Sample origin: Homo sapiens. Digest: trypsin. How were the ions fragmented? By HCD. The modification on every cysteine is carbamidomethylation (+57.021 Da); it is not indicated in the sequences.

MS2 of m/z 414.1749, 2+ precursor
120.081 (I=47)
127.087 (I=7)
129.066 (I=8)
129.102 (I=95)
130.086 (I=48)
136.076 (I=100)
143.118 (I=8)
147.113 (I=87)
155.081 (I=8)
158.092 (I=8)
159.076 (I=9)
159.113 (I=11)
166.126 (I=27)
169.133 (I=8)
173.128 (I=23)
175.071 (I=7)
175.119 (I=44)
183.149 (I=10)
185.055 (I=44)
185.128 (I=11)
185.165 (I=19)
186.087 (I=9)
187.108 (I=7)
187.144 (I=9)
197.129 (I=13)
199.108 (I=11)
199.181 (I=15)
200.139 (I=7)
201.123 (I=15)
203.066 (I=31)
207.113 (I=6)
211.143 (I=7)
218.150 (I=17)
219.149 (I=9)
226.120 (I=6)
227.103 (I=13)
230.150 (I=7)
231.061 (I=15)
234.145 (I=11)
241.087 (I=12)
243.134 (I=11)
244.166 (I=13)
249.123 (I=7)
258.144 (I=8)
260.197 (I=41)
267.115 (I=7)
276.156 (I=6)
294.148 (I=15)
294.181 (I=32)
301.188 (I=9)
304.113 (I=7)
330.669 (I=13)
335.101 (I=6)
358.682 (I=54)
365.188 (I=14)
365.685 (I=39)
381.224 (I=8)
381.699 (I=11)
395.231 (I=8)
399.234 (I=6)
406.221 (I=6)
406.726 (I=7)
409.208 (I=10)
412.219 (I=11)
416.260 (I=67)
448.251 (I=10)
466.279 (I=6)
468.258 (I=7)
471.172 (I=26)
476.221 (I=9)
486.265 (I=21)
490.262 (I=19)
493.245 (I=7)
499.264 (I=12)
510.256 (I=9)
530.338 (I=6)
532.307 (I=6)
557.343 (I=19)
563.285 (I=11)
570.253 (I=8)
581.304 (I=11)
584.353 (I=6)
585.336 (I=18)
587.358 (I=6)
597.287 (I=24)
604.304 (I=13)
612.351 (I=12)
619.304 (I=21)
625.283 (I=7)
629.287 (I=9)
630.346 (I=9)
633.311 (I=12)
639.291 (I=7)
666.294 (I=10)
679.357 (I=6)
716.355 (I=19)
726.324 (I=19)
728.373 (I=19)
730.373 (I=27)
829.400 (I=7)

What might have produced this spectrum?
DDSTDFK
Estimated confidence: high, 99%
Alternatives: none close

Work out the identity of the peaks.
120.081 immonium F | 129.102 y1-H2O | 130.086 y1-NH3 | 147.113 y1 | 203.066 a2 | 231.061 b2 | 294.181 y2 | 409.208 y3 | 510.256 y4 | 597.287 y5

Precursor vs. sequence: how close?
+0.9 ppm, based on a calculated m/z of 414.1745.

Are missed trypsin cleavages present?
None.

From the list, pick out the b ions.
b2.

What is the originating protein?
Protein phosphatase 1 regulatory subunit 12A (PPP1R12A, O14974), residues 927 to 933.